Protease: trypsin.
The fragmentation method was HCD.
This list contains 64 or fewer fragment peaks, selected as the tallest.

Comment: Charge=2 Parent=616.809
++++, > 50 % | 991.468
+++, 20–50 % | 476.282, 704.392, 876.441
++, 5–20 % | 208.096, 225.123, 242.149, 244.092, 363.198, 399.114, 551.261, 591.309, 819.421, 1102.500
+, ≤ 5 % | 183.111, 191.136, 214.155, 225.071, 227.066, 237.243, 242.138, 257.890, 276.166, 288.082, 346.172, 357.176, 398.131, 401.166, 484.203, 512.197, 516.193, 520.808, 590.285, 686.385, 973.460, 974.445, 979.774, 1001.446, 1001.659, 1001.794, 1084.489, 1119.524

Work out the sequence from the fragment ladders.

Precursor m/z 616.809 at 2+ works out to 1231.603 Da neutral mass.

y ions read from the C-terminal end; the starting point is water plus a proton (19.018):
y2 276.166: +257.148 = possibly E + K, or R + T
y3 363.198: +87.032 = S
y4 476.282: +113.084 = L/I
y5 591.309: +115.027 = D
y6 704.392: +113.083 = L/I
y7 819.421: +115.029 = D
y8 876.441: +57.020 = G
y9 991.468: +115.027 = D
y10 1119.524: +128.056 = Q
Going from the last y ion to the whole peptide (MH+): 113.09 = L/I

The b series goes from the N-terminus, and its starting value is a proton (1.007):
b2 242.149: +241.142 = possibly L/I + Q
b3 357.176: +115.027 = D

Result: LQDGDLDLS{257.148}, incomplete where a mass is shown. Each L may be isoleucine.

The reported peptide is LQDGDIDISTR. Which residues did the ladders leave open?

Gap 257.148 -> TR (257.149)
Its calculated mass is 1231.604 Da, and the precursor gives 1231.603.

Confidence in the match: 99%
Fragment ions: a2 = 214.16, b2-NH3 = 225.12, b2 = 242.15, int. QD = 244.09, y2 = 276.17, int. DGD = 288.08, y3-NH3 = 346.17, b3 = 357.18, y3 = 363.20, int. DGDI = 401.17, y4 = 476.28, b5-NH3 = 512.20, y10-H2O^2 = 551.26, y5 = 591.31, y6-H2O = 686.39, y6 = 704.39, y7 = 819.42, y8 = 876.44, y9-H2O = 973.46, y9-NH3 = 974.45, y9 = 991.47, y10-NH3 = 1102.50, y10 = 1119.52